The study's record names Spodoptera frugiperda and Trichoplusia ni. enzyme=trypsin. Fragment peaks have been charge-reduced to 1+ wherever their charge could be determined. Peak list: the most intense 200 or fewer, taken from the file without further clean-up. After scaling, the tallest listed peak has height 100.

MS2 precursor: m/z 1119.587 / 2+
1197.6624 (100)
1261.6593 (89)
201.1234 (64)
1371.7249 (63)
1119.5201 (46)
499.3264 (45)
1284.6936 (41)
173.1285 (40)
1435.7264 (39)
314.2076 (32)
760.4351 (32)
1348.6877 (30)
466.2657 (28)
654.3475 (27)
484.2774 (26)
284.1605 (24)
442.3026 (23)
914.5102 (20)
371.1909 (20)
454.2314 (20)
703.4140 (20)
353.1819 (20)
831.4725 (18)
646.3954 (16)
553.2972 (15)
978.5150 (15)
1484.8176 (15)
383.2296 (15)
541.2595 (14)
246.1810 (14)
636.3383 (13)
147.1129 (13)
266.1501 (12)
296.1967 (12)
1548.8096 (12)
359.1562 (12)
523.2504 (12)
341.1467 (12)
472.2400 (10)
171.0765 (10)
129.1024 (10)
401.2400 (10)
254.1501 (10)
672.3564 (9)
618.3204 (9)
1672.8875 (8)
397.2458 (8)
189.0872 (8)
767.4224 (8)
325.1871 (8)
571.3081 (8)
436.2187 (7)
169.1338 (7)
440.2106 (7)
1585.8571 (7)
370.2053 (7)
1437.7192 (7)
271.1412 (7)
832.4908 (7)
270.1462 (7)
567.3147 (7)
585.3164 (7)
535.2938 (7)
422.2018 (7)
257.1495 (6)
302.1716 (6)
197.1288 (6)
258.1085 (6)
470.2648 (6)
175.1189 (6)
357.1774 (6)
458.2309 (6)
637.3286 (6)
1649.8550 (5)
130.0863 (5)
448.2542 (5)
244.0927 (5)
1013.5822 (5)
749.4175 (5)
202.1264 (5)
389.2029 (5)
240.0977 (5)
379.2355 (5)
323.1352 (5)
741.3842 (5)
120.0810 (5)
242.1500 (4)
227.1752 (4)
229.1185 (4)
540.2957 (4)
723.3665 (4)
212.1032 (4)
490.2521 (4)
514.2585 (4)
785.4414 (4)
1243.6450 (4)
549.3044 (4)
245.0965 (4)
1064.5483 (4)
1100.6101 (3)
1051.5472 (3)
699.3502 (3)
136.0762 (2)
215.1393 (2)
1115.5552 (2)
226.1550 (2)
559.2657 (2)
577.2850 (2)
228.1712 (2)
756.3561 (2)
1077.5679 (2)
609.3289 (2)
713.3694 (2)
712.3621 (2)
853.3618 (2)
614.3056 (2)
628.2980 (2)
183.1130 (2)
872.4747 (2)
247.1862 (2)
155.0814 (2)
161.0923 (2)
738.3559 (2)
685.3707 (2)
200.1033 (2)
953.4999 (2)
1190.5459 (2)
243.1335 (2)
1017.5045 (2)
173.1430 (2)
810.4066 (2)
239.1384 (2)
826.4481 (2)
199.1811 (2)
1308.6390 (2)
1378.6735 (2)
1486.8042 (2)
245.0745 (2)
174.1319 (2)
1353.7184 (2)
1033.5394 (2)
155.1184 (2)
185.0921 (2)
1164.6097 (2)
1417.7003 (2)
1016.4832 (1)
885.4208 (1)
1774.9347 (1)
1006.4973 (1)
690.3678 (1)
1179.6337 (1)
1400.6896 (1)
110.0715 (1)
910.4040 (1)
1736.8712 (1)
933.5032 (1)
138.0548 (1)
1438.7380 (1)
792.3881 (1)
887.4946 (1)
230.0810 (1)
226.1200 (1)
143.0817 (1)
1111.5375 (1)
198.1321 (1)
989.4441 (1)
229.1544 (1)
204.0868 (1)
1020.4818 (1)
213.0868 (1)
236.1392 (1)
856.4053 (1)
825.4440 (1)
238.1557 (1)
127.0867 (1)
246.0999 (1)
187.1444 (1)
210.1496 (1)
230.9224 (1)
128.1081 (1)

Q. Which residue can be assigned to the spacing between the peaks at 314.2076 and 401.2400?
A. Observed difference: 87.0324. Matching residue: serine (S). Residue mass: 87.0320.

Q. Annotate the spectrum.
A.
- y1, 147.11
- y2, 246.18
- y4, 442.30
- y5, 499.33
- y6, 646.40
- y7, 703.41
- y8, 760.44
- y9, 831.47
- y10, 978.52
- y11, 1077.57
- y12, 1164.61
- y13, 1261.66
- y14, 1348.69
- y15, 1435.73
- y16, 1548.81
- y17, 1649.86
- b2, 201.12
- b3, 314.21
- b4, 401.24
- b7, 690.37
- y1-18, 129.10
- y1-17, 130.09
- y2-18, 228.17
- y2-17, 229.15
- y10-64, 914.51
- y11-64, 1013.58
- y12-64, 1100.61
- y13-64, 1197.66
- y13-18, 1243.65
- y14-64, 1284.69
- y15-64, 1371.72
- y16-64, 1484.82
- y17-64, 1585.86
- y18-64, 1672.89
- b2-18, 183.11
- b3-18, 296.20
- b4-18, 383.23
- b5-18, 484.28
- b6-18, 571.31
- b7-18, 672.36
- b8-18, 785.44
- b9-18, 872.47
- a2, 173.13
- int. GP-28, 127.09
- int. GP, 155.08
- int. ST-28, 161.09
- int. PV-28, 169.13
- int. ST-18, 171.08
- int. SP, 185.09
- int. TL-28, 187.14
- int. ST, 189.09
- int. PV, 197.13
- int. IL-28, 199.18
- int. TL, 215.14
- int. IL, 227.18
- int. GPV, 254.15
- int. PSV-18, 266.15
- int. PSV, 284.16
- int. LST, 302.17
- int. SSPS, 359.16
- int. SPSV, 371.19
- int. LSTS, 389.20
- immonium F, 120.08
- a2 isotope, 174.13
- int. PV isotope, 198.13
- b2 isotope, 202.13
- y2 isotope, 247.19

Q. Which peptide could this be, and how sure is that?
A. SILSTSTLSSPSVM(ox)AGGFGPVVK
Chance of being right: 0.99

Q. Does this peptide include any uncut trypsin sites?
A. Missed sites: 0.